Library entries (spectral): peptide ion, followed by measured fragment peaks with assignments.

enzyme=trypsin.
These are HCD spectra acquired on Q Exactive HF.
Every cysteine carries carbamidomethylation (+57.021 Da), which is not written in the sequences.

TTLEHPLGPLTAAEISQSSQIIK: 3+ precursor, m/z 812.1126
159.09	4	?
173.09	4	int(TA)
183.15	3	?
201.09	14	int(AE)
201.12	5	int(IS)
203.10	5	b2
215.14	5	int(TL)
216.10	7	int(SQ)
260.20	17	y2
272.12	5	int(AAE)
300.94	4	?
303.13	4	int(SQS)
329.18	4	int(ISQ)
373.17	6	int(TAAE)
373.28	10	y3
416.21	5	int(ISQS)
500.21	3	?
501.34	7	y4
516.30	6	?
518.22	4	?
521.79	3	?
530.30	4	b10(2+)
571.81	22	b11-H2O(2+)
580.82	14	b11(2+)
582.29	9	b5
588.37	16	y5
593.33	5	?
598.33	5	?
607.33	25	b12-H2O(2+)
613.29	3	?
616.34	15	b12(2+)
631.30	6	?
642.85	11	b13-H2O(2+)
651.86	18	b13(2+)
675.40	30	y6
707.37	4	b14-H2O(2+)
716.38	16	b14(2+)
744.40	4	?
773.42	4	?
786.44	7	y7-NH3
792.43	9	b7
803.46	26	y7
816.94	3	?
849.45	10	b8
872.47	5	?
873.48	8	?
890.49	100	y8
986.55	3	y9-NH3
1003.58	33	y9
1041.57	3	b10-H2O
1059.58	14	b10
1088.56	5	?
1100.60	3	?
1114.60	3	y10-H2O
1132.62	25	y10
1142.62	8	b11-H2O
1160.63	11	b11
1203.66	16	y11
1214.66	3	?
1231.67	14	b12
1274.69	4	y12
1302.71	11	b13
1431.75	27	b14
1544.82	5	b15
Confidence in the match: 99%

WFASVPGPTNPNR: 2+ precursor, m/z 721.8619
159.09	9	imm. W
175.12	2	y1
204.09	2	?
212.10	1	int(NP)
216.10	1	int(TN)
234.13	2	?
240.13	2	?
243.13	1	?
261.14	2	?
286.15	3	?
288.13	2	int(FAS-H2O)
289.13	7	?
299.05	5	?
300.92	2	?
300.94	2	?
306.14	2	int(FAS)
306.16	14	a2
317.13	1	?
334.15	13	b2
355.18	5	?
359.21	1	?
360.17	2	?
377.22	1	?
386.21	2	y3
387.20	5	?
388.16	2	?
405.19	7	b3
426.72	5	y8(2+)
444.22	2	?
447.20	1	?
457.19	2	?
459.24	2	?
461.11	2	?
474.21	8	b4-H2O
492.22	4	b4
502.24	5	?
528.26	2	?
545.29	3	?
546.27	2	?
563.30	3	a5
573.28	5	b5-H2O
591.29	4	b5
686.30	2	?
698.36	2	y6
703.32	2	?
755.38	3	y7
825.88	1	?
835.41	3	y8-NH3
852.43	100	y8
951.50	4	y9
1038.53	8	y10
1082.60	1	?
1109.57	12	y11
1181.62	1	?
1256.63	1	y12
1297.06	1	?
Confidence in the match: 99%

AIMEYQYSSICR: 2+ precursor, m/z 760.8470
157.13	71	a2
167.06	8	?
175.12	17	y1
185.13	70	b2
188.07	3	?
221.08	6	?
230.08	4	?
233.10	12	int(ME-CO)
239.09	10	?
241.09	4	?
261.09	52	int(ME)
261.10	4	?
265.12	4	?
271.15	19	?
275.10	4	?
281.05	5	?
282.05	4	?
292.13	17	int(YQ)
299.06	41	?
300.93	5	?
300.94	4	?
301.06	23	?
316.17	24	b3
318.12	4	y2-NH3
321.04	6	?
335.15	23	y2
355.07	8	?
357.07	8	?
359.03	18	?
361.03	19	?
374.17	5	int(IME)
403.16	6	?
415.04	7	?
417.03	12	?
417.22	9	a4
424.15	11	int(MEY)
429.09	6	?
431.09	9	?
445.21	21	b4
448.23	8	y3
495.19	7	?
505.10	6	?
535.26	29	y4
538.74	4	y8(2+)
552.21	7	int(MEYQ)
563.25	4	?
580.28	4	a5
608.27	4	b5
622.30	80	y5
645.14	22	?
668.78	4	y10(2+)
736.33	5	b6
785.36	88	y6
895.41	5	y7-H2O
896.40	12	y7-NH3
899.40	4	b7
913.42	90	y7
1076.48	100	y8
1107.44	4	?
1187.51	6	y9-H2O
1205.38	4	?
1205.52	60	y9
1336.57	64	y10
1336.75	4	?
Confidence in the match: 99%

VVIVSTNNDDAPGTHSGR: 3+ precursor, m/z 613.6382
171.08	2	?
171.15	95	a2
171.16	3	?
175.12	3	y1
185.16	39	int(VI-CO)
187.11	5	int(VS)
199.14	100	b2
213.16	24	int(VI)
214.14	3	?
214.15	3	?
216.10	3	int(TN)
229.09	3	int(NN)
232.14	9	y2
267.21	6	?
300.19	3	int(IVS)
300.93	5	?
312.23	41	b3
319.17	16	y3
344.12	4	int(NND)
347.17	4	y7-H2O(2+)
355.07	2	?
356.07	4	?
356.18	11	y7(2+)
357.07	9	?
359.07	6	?
383.30	4	a4
391.70	4	y8(2+)
411.30	5	b4
445.06	2	?
456.23	14	y4
459.15	4	int(NNDD)
515.17	3	?
532.20	5	?
557.28	2	y5
563.75	4	y11(2+)
620.77	8	y12(2+)
630.20	3	?
647.23	4	?
662.78	4	y13-NH3(2+)
671.29	12	y13(2+)
683.22	2	?
693.34	5	y7-H2O
696.80	4	?
697.30	5	?
701.24	4	?
705.80	7	y14-H2O(2+)
706.30	13	y14-NH3(2+)
711.35	98	y7
714.81	34	y14(2+)
718.27	3	?
755.84	6	?
764.34	13	y15(2+)
764.84	16	y15(2+)+i
782.39	27	y8
812.37	3	y16-NH3(2+)
820.88	12	y16(2+)
821.39	14	y16(2+)+i
897.42	16	y9
1012.44	12	y10
1126.49	12	y11
1240.52	8	y12
1342.57	2	?
1428.60	8	y14
1857.17	2	?
Confidence in the match: 99%

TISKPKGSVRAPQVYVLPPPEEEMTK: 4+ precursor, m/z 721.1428
183.15	2	int(LP-CO)
187.14	19	a2
195.11	2	int(PP)
211.14	2	int(LP)
213.42	3	?
215.14	8	b2
216.13	12	int(SK)
235.14	3	?
300.94	3	?
302.17	2	b3
379.20	2	y3
421.21	2	int(PPPE)
430.27	2	b4
432.19	6	y7(2+)
451.27	2	?
453.20	2	int(PPEE)
474.96	2	?
480.72	27	y8(2+)
483.96	7	b14(3+)
528.98	4	?
529.25	80	y9(2+)
529.31	4	?
538.31	6	b15(3+)
538.64	7	b15(3+)+i
571.33	4	b16(3+)
618.36	3	?
637.28	3	y5
675.90	8	b13(2+)
679.29	2	int(PPPEEE)
698.41	2	?
699.90	6	?
711.43	3	?
711.93	3	?
725.36	3	?
725.43	45	b14(2+)
735.43	2	?
749.43	8	?
766.33	2	y6
792.96	3	?
793.46	5	?
805.97	6	?
806.48	7	?
806.96	57	b15(2+)
810.33	2	?
842.50	9	?
847.99	2	b16-NH3(2+)
856.50	86	b16(2+)
863.38	32	y7
899.04	4	?
911.38	2	?
913.04	61	b17(2+)
913.64	2	?
913.95	2	?
929.39	2	?
942.42	2	y8-H2O
960.43	53	y8
1039.48	3	y9-H2O
1057.49	100	y9
1170.57	7	y10
1183.65	2	?
1254.71	2	?
1282.72	4	?
1395.81	7	?
1610.93	2	?
Confidence in the match: 99%

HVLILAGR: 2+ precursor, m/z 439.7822
158.09	2	y1-NH3
160.60	1	?
160.61	1	?
164.12	7	?
166.06	1	?
175.12	4	y1
192.11	3	?
209.12	1	?
209.14	68	a2
213.16	2	int(VL)
215.11	1	y2-NH3
227.18	3	int(LI)
232.14	1	y2
237.12	2	?
237.13	49	b2
286.15	3	y3-NH3
300.94	2	?
303.18	3	y3
332.21	12	b3-H2O
340.26	1	int(LIL)
350.22	5	b3
399.24	1	y4-NH3
409.17	1	?
411.30	1	int(LILA)
416.26	9	y4
435.31	1	a4
463.30	3	b4
529.30	2	?
529.35	17	y5
576.39	1	b5
642.43	100	y6
741.50	30	y7
751.49	1	?
Confidence in the match: 99%